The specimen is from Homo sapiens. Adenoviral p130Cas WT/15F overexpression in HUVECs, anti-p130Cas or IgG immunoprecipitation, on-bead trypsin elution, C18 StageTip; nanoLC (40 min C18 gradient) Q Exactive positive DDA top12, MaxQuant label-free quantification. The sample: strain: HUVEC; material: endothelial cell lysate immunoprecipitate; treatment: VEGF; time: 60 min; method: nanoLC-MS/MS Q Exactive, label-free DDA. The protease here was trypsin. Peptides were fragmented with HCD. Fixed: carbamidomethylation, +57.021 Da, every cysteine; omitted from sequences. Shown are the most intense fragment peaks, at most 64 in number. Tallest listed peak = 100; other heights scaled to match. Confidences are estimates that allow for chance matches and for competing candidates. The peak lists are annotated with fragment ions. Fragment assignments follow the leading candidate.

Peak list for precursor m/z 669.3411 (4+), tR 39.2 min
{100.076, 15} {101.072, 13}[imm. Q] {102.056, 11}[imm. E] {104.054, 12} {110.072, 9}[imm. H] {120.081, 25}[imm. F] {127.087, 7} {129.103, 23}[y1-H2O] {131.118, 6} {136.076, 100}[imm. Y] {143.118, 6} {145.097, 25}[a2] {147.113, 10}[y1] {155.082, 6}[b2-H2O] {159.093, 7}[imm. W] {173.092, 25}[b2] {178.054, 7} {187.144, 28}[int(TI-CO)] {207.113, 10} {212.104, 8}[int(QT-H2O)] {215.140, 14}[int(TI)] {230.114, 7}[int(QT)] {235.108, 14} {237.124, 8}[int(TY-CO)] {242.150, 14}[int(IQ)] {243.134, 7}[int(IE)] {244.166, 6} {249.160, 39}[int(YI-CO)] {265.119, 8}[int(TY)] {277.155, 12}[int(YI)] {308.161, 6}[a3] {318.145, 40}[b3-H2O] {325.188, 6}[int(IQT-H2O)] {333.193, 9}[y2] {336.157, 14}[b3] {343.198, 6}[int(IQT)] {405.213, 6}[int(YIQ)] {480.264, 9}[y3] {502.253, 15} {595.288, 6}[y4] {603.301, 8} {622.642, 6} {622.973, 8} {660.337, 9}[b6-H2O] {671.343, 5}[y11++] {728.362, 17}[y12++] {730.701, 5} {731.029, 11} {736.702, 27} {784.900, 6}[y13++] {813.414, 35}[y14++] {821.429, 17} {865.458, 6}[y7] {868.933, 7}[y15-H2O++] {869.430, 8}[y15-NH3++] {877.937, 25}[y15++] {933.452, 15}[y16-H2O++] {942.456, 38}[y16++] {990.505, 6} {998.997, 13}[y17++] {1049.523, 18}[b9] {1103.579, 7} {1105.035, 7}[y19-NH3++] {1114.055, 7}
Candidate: ATYIQTIEEGINTHTHAAKDFWK, probability 0.99
Monoisotopic mass: 2673.3187 Da; Precursor error: +6.2 ppm; Matched intensity: 78%; Cleavages seen: 14 of 22; Protein match: Supervillin (SVIL, O95425); Position in protein: 1513-1535; Taxon: Homo sapiens; Order not fixed by the main ion series: A1-T2, I4-T6, T13-H16, A17-K19